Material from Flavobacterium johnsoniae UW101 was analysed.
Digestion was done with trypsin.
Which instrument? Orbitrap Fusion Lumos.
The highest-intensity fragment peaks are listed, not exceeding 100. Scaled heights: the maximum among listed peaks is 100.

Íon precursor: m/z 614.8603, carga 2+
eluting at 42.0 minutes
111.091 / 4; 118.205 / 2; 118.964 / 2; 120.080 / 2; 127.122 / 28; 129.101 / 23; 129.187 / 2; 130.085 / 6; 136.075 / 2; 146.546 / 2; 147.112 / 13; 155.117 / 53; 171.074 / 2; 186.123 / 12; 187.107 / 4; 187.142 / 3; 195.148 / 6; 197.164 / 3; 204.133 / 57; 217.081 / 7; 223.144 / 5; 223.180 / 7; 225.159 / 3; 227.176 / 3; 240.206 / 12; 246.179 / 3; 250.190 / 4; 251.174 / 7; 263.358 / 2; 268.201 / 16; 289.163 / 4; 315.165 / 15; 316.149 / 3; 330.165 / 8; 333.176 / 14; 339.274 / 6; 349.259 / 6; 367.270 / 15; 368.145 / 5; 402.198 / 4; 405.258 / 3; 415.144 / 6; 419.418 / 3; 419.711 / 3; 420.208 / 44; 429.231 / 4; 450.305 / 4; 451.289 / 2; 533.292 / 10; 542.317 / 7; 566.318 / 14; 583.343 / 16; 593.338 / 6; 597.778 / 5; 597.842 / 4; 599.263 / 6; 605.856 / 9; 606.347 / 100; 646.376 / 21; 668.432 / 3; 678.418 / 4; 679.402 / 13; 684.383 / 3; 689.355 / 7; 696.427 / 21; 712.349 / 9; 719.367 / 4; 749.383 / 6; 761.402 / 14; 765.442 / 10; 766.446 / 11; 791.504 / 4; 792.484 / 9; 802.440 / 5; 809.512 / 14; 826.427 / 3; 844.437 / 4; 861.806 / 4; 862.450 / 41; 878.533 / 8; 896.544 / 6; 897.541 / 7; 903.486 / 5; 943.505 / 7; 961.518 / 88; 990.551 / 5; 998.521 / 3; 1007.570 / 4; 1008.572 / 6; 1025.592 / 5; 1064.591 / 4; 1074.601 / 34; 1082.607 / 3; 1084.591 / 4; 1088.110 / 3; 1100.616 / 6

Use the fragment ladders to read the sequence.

For the precursor at m/z 614.8603 in charge state 2+, the neutral mass is 1227.706 Da.

y-ion series, C-terminus onward, starting at 19.018 (water plus a proton):
y1 147.112: +128.094 = K
y2 204.133: +57.021 = G
y3 333.176: +129.043 = E
y4 420.208: +87.032 = S
y5 533.292: +113.084 = L/I
y6 646.376: +113.084 = L/I
y7 761.402: +115.026 = D
y8 862.450: +101.048 = T
y9 961.518: +99.068 = V
y10 1074.601: +113.083 = L/I
MH+ exceeds the last y ion by 154.11, corresponding to K with the terminal +26.02

Stepping through the b ions from the N-terminus, beginning from a proton (1.007):
b1 155.117: +154.110 = K with the terminal +26.02
b2 268.201: +113.084 = L/I
b3 367.270: +99.069 = V
b5 583.343: +216.073 = possibly D + T, or E + S
b6 696.427: +113.084 = L/I
b7 809.512: +113.085 = L/I
b8 896.544: +87.032 = S
b9 1025.592: +129.048 = E
b10 1082.607: +57.015 = G
Last b -> MH+ - H2O (whole peptide): 128.10 = K

The matching sequence is [+26.0157]-KLVTDLLSEGK, which has a calculated mass of 1227.707 Da. Telling L from I takes more than these masses.

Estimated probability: 0.90
Matched peaks:
a1: 127.122
y1-H2O: 129.101
y1-NH3: 130.085
y1: 147.112
b1: 155.117
y2-H2O: 186.123
y2-NH3: 187.107
y2: 204.133
internal TD: 217.081
internal LL: 227.176
a2: 240.206
b2-H2O: 250.190
b2-NH3: 251.174
b2: 268.201
y3-H2O: 315.165
y3-NH3: 316.149
internal TDL: 330.165
y3: 333.176
a3: 339.274
b3-H2O: 349.259
b3: 367.270
y4-H2O: 402.198
b7²⁺: 405.258
y4: 420.208
internal LVTD: 429.231
b4-H2O: 450.305
b4-NH3: 451.289
y5: 533.292
b5-NH3: 566.318
b5: 583.343
precursor-H2O²⁺: 605.856
precursor-NH3²⁺: 606.347
y6: 646.376
a6: 668.432
b6-H2O: 678.418
b6-NH3: 679.402
b6: 696.427
y7: 761.402
b7-H2O: 791.504
b7-NH3: 792.484
b7: 809.512
y8-H2O: 844.437
y8: 862.450
b8-H2O: 878.533
b8: 896.544
b8 isotope: 897.541
y9-H2O: 943.505
y9: 961.518
b9-H2O: 1007.570
b9: 1025.592
b10-H2O: 1064.591
y10: 1074.601
b10: 1082.607